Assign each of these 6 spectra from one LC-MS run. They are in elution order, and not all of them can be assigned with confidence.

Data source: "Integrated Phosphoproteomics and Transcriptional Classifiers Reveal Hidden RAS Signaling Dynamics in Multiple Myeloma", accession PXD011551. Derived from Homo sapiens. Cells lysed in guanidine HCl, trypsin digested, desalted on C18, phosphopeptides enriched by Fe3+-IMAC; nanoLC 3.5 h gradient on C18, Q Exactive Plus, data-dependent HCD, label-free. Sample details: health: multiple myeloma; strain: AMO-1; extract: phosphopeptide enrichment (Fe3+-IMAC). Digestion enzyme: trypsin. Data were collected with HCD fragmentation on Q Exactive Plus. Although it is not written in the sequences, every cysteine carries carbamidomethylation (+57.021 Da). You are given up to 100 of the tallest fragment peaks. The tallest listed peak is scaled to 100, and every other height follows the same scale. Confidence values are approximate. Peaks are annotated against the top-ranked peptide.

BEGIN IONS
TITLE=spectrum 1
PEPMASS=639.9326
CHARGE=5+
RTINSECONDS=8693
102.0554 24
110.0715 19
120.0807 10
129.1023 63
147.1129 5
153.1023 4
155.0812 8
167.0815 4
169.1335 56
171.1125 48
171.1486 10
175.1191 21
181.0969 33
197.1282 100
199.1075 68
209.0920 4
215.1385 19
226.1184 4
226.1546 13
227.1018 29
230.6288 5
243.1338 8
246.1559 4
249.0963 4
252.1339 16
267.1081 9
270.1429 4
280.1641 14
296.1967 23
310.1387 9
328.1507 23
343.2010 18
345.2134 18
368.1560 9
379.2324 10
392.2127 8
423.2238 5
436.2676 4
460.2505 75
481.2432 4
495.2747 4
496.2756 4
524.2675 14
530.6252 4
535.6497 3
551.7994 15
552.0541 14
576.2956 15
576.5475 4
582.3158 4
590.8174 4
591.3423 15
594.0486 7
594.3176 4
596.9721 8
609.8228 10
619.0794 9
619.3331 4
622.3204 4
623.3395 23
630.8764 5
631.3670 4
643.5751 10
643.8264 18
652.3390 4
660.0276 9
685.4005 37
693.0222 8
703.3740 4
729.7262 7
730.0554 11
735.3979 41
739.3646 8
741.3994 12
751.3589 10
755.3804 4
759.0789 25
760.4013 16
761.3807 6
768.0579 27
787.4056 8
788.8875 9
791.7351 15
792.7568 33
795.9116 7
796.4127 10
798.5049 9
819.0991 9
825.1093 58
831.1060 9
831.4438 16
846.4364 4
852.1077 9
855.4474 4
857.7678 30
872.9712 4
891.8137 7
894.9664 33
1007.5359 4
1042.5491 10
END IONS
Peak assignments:
- 175.1191: y1
- 460.2505: y4
- 230.6288: y4++
- 685.4005: y6
- 343.2010: y6++
- 609.8228: y10++
- 761.3807: y13++
- 768.0579: y20+++
- 791.7351: y21+++
- 857.7678: y23+++
- 199.1075: b2
- 328.1507: b3
- 524.2675: b5
- 623.3395: b6
- 181.0969: b2-H2O
- 310.1387: b3-H2O
- 171.1125: a2
- 496.2756: a5
- 252.1339: PTA-H2O internal
- 270.1429: PTA internal
- 296.1967: PVV internal
- 423.2238: PEPV internal
- 102.0554: E immonium
ID: TPEPVVPTAPELRPSTSTDRPVT(ph)PKPTSR selected as M+2
Conf.: 35%
Competing matches: TPEPVVPT(ph)APELRPSTSTDRPVTPKPTSR selected as M+2 [30%]; TPEPVVPTAPELRPSTS(ph)TDRPVTPKPTSR selected as M+2 [10%]; TPEPVVPTAPELRPS(ph)TSTDRPVTPKPTSR selected as M+2 [5%]; something else [20%]
The peaks do not settle the modification site.

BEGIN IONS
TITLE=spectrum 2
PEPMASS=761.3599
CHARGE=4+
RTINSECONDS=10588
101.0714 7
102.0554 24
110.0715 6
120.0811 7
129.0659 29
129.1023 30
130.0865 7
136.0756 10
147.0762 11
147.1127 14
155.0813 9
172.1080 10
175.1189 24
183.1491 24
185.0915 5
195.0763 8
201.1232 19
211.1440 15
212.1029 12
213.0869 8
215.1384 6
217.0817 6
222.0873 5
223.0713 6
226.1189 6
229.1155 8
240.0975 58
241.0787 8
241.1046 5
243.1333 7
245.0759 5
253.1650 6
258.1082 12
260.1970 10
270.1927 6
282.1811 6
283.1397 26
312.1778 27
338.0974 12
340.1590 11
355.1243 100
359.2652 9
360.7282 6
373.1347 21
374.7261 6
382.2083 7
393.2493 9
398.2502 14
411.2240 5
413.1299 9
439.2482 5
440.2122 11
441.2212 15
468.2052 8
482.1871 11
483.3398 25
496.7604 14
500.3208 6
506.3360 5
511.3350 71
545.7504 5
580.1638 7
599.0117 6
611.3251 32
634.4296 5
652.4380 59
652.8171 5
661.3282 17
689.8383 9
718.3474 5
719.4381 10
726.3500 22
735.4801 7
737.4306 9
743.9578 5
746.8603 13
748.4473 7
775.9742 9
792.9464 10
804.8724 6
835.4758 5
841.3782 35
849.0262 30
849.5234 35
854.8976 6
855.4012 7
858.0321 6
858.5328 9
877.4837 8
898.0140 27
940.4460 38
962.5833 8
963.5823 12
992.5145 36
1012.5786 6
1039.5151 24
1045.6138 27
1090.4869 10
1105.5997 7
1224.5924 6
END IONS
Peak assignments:
- 175.1189: y1
- 312.1778: y2
- 441.2212: y3
- 611.3251: y5
- 726.3500: y6
- 841.3782: y7
- 940.4460: y8
- 1039.5151: y9
- 1224.5924: y11
- 661.3282: y12++
- 689.8383: y13++
- 718.3474: y14++
- 746.8603: y15++
- 854.8976: y17++
- 270.1927: b2
- 398.2502: b3
- 511.3350: b4
- 1090.4869: b9
- 545.7504: b9++
- 652.8171: y12-NH3++
- 253.1650: b2-NH3
- 748.4473: b7-H3PO4
- 374.7261: b7-H3PO4++
- 877.4837: b8-H3PO4
- 439.2482: b8-H3PO4++
- 992.5145: b9-H3PO4
- 496.7604: b9-H3PO4++
- 1105.5997: b10-H3PO4
- 483.3398: a4
- 212.1029: GGP internal
- 283.1397: PGQ internal
- 340.1590: GPGQ internal
- 382.2083: PGQV internal
- 580.1638: PS(ph)AED internal
- 101.0714: Q immonium
- 102.0554: E immonium
- 110.0715: H immonium
- 855.4012: y17++ 13C
ID: LRQIPS(ph)AEDLETDGGGPGQVVDDGLEHR selected as M+2
Conf.: 99%

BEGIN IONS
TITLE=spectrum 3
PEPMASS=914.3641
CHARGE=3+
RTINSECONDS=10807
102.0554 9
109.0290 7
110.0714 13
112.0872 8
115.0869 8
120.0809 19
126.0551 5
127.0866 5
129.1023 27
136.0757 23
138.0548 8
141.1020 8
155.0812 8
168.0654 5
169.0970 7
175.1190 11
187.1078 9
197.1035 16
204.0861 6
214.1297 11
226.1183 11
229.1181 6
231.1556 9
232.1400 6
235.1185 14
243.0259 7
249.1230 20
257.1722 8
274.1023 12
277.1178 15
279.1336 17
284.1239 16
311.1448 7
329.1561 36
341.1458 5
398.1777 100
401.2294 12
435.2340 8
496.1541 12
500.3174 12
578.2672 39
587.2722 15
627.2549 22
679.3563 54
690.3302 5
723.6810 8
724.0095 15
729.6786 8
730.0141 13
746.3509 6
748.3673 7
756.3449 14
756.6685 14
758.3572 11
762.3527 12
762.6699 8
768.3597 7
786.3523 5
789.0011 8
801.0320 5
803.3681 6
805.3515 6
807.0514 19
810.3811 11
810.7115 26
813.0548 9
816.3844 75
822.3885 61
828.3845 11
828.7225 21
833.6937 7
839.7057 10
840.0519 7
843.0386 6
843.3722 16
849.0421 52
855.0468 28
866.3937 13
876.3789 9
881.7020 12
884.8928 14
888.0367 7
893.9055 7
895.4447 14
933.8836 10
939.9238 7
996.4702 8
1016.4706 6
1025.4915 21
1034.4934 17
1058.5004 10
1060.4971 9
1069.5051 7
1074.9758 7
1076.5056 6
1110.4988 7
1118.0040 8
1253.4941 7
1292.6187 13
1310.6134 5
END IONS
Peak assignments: none made
ID: not identified

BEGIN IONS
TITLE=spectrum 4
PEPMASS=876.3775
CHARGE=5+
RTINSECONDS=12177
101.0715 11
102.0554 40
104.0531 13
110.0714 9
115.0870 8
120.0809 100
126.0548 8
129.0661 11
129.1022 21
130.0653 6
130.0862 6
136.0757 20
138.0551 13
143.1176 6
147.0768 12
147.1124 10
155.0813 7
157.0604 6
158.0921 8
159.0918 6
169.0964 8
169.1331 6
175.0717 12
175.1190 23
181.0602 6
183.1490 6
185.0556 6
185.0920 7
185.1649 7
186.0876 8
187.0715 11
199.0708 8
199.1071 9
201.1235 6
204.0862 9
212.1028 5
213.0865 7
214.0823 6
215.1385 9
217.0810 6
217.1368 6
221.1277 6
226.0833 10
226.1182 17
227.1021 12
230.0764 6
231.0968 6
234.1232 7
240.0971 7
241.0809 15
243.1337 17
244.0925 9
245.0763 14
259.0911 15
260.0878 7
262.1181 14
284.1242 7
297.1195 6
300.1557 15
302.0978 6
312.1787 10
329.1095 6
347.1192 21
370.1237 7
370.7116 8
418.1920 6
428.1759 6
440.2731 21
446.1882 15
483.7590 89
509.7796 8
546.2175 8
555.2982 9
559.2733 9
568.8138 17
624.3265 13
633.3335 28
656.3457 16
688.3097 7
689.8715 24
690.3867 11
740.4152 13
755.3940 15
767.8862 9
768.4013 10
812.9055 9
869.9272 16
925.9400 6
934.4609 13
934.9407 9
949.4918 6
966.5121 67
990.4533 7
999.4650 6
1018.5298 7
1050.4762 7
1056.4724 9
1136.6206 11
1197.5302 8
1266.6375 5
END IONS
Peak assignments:
- 175.1190: y1
- 312.1787: y2
- 440.2731: y3
- 555.2982: y4
- 740.4152: y6
- 370.7116: y6++
- 966.5121: y8
- 483.7590: y8++
- 1136.6206: y10
- 568.8138: y10++
- 633.3335: y11++
- 689.8715: y12++
- 755.3940: y13++
- 812.9055: y14++
- 869.9272: y15++
- 934.4609: y16++
- 1056.4724: y18++
- 175.0717: b2
- 347.1192: b4
- 446.1882: b5
- 559.2733: b6
- 688.3097: b7
- 1050.4762: b10
- 1197.5302: b11
- 158.0921: y1-NH3
- 949.4918: y8-NH3
- 624.3265: y11-H2O++
- 925.9400: y16-NH3++
- 990.4533: y17-NH3++
- 157.0604: b2-H2O
- 214.0823: b3-H2O
- 329.1095: b4-H2O
- 428.1759: b5-H2O
- 147.0768: a2
- 418.1920: a5
- 186.0876: NA internal
- 187.0715: AD internal
- 199.1071: PE-CO internal
- 213.0865: ET-H2O internal
- 215.1385: LE-CO internal
- 217.0810: DE-CO internal
- 226.0833: EN-H2O internal
- 227.1021: PE internal
- 230.0764: ND internal
- 231.0968: ET internal
- 234.1232: FN-CO internal
- 241.0809: EE-H2O internal
- 243.1337: LE internal
- 244.0925: EN internal
- 245.0763: DE internal
- 259.0911: EE internal
- 260.0878: SGD internal
- 262.1181: FN internal
- 284.1242: PEG internal
- 300.1557: IEG internal
- 302.0978: ADD internal
- 102.0554: E immonium
- 104.0531: M immonium
- 110.0714: H immonium
- 120.0809: F immonium
ID: SSGDVLETFNFLENADDS(ph)DEDEENDMIEGIPEGKDKHR selected as M+1
Conf.: 85%
Competing matches: SSGDVLET(ph)FNFLENADDSDEDEENDMIEGIPEGKDKHR selected as M+1 [5%]; SSGDVLETFNFLEN(deam)ADDS(ph)DEDEENDMIEGIPEGKDKHR [5%]

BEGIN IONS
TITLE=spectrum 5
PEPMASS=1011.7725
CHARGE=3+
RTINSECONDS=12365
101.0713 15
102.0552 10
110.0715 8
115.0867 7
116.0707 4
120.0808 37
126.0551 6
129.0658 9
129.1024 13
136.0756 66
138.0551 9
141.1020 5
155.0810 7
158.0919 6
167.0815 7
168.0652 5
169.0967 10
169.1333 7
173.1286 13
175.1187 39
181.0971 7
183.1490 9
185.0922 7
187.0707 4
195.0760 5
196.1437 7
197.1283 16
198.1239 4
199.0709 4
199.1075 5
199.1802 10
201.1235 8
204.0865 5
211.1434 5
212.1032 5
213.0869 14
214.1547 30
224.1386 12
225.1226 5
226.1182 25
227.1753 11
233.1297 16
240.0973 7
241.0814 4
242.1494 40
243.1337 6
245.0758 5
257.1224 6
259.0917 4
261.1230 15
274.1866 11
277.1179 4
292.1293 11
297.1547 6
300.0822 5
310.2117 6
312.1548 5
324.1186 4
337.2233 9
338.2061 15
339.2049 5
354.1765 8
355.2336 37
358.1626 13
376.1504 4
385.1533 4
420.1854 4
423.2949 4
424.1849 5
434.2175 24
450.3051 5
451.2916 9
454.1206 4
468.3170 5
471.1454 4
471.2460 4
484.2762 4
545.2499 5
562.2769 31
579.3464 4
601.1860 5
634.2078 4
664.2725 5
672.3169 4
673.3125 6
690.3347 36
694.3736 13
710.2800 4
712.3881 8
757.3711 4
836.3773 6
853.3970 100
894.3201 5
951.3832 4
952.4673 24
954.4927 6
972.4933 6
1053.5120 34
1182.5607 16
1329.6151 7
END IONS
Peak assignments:
- 175.1187: y1
- 274.1866: y2
- 434.2175: y3
- 562.2769: y4
- 690.3347: y5
- 853.3970: y6
- 952.4673: y7
- 1053.5120: y8
- 1182.5607: y9
- 1329.6151: y10
- 242.1494: b2
- 355.2336: b3
- 468.3170: b4
- 712.3881: b6
- 972.4933: b8
- 158.0919: y1-NH3
- 545.2499: y4-NH3
- 673.3125: y5-NH3
- 836.3773: y6-NH3
- 224.1386: b2-H2O
- 225.1226: b2-NH3
- 337.2233: b3-H2O
- 338.2061: b3-NH3
- 450.3051: b4-H2O
- 451.2916: b4-NH3
- 579.3464: b5-H2O
- 694.3736: b6-H2O
- 954.4927: b8-H2O
- 101.0713: a1
- 214.1547: a2
- 173.1286: TV-CO internal
- 185.0922: DP-CO internal
- 199.1802: LI-CO internal
- 201.1235: TV internal
- 213.0869: DP internal
- 227.1753: LI internal
- 233.1297: PY-CO internal
- 243.1337: IE internal
- 245.0758: ED internal
- 257.1224: QQ internal
- 261.1230: PY internal
- 277.1179: FE internal
- 292.1293: YQ internal
- 358.1626: IED internal
- 376.1504: DPY internal
- 420.1854: YQQ internal
- 424.1849: PYY internal
- 471.2460: IIED internal
- 710.2800: PYYGND internal
- 102.0552: E immonium
- 120.0808: F immonium
- 136.0756: Y immonium
ID: QLIIEDPYYGNDS(ph)DFETVYQQCVR selected as M+1
Conf.: 70%
Competing matches: QLIIEDPYY(ph)GNDSDFETVYQQCVR selected as M+1 [20%]; QLIIEDPYYGN(deam)DS(ph)DFETVYQQCVR [5%]

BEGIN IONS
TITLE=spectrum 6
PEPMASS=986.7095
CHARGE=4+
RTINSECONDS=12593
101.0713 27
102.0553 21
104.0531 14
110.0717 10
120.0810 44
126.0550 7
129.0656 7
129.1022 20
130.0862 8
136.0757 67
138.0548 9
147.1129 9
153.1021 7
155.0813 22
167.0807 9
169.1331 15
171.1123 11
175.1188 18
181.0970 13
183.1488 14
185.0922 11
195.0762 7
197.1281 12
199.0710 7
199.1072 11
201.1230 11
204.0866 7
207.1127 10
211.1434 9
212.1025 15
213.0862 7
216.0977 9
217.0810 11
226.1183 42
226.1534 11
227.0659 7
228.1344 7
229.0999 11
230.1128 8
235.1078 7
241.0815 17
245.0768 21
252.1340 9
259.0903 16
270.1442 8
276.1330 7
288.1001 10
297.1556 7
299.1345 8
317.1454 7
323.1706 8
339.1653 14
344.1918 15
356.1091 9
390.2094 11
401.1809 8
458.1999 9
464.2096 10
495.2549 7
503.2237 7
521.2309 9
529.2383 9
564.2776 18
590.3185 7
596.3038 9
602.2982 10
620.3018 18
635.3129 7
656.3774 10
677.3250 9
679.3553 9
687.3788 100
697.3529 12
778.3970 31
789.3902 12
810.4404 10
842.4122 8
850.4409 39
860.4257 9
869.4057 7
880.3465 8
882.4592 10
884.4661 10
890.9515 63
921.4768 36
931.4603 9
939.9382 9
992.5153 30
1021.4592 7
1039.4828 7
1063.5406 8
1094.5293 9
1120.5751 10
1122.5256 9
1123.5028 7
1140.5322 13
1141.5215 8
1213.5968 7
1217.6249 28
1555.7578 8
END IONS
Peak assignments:
- 175.1188: y1
- 390.2094: y3
- 590.3185: y5
- 687.3788: y6
- 344.1918: y6++
- 850.4409: y7
- 921.4768: y8
- 992.5153: y9
- 1120.5751: y11
- 1217.6249: y12
- 939.9382: y19++
- 317.1454: b3
- 464.2096: b4
- 521.2309: b5
- 620.3018: b6
- 677.3250: b7
- 1039.4828: b10
- 1140.5322: b11
- 778.3970: y16-H3PO4++
- 890.9515: y19-H3PO4++
- 299.1345: b3-H2O
- 503.2237: b5-H2O
- 602.2982: b6-H2O
- 1122.5256: b11-H2O
- 1123.5028: b11-NH3
- 129.0656: GA internal
- 155.0813: PG internal
- 167.0807: PS-H2O internal
- 171.1123: TP-CO internal
- 181.0970: TP-H2O internal
- 183.1488: LP-CO internal
- 185.0922: PS internal
- 199.1072: TP internal
- 201.1230: SL internal
- 207.1127: SF-CO internal
- 211.1434: LP internal
- 212.1025: QT-H2O internal
- 216.0977: SQ internal
- 226.1183: PGA internal
- 230.1128: QT internal
- 235.1078: SF internal
- 252.1340: APT-H2O internal
- 270.1442: APT internal
- 276.1330: QF internal
- 297.1556: PGAA internal
- 323.1706: PGAP internal
- 495.2549: PGAPTA internal
- 101.0713: Q immonium
- 104.0531: M immonium
- 120.0810: F immonium
- 136.0757: Y immonium
ID: TSQFGVGSFQTPSSFSSMSLPGAPTAS(ph)PGAAAYPSLTNR selected as M+2
Conf.: 90%
Competing matches: TSQFGVGSFQTPSSFSSMSLPGAPT(ph)ASPGAAAYPSLTNR selected as M+2 [10%]
The peaks do not settle the modification site.